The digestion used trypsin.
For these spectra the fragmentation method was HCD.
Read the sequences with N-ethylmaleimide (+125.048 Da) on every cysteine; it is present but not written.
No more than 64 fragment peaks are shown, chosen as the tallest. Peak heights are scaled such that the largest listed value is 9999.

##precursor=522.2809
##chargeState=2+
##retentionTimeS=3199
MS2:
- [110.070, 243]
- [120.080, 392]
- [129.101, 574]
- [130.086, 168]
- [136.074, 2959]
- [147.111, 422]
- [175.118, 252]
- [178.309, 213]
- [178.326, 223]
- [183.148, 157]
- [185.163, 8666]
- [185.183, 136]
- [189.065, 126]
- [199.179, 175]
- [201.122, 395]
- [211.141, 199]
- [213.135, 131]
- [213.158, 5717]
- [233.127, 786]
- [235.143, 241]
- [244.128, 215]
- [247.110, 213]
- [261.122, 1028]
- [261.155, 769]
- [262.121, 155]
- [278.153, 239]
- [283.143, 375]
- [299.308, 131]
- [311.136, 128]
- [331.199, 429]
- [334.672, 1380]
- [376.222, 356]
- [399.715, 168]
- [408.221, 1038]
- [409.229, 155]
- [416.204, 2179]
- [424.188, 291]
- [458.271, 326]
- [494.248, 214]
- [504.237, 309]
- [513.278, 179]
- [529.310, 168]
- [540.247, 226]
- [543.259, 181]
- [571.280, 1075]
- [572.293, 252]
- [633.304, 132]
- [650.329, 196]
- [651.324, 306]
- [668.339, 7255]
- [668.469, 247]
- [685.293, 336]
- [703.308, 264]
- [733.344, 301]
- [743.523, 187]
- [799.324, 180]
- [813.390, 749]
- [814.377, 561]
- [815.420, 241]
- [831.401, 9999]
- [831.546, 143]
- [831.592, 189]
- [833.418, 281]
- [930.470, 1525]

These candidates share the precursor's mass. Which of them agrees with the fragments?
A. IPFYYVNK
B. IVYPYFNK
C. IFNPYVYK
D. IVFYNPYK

The answer is B. b and y ions with a match: 5 for A, 11 for B, 3 for C and 5 for D.

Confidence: almost certain
Labelled peaks: 831.40 = y6; 185.16 = a2; 668.34 = y5; 213.16 = b2; 136.07 = imm Y; 416.20 = y6(2+); 930.47 = y7; 334.67 = y5(2+); 571.28 = y4; 408.22 = y3; 261.12 = internal-YP; 233.13 = internal-YP-CO; 261.16 = y2; 129.10 = y1-H2O; 814.38 = y6-NH3; 147.11 = y1; 120.08 = imm F; 283.14 = internal-YF-CO; 376.22 = b3; 424.19 = internal-YPY; 244.13 = y2-NH3; 513.28 = parent-H2O(2+); 130.09 = y1-NH3; 311.14 = internal-YF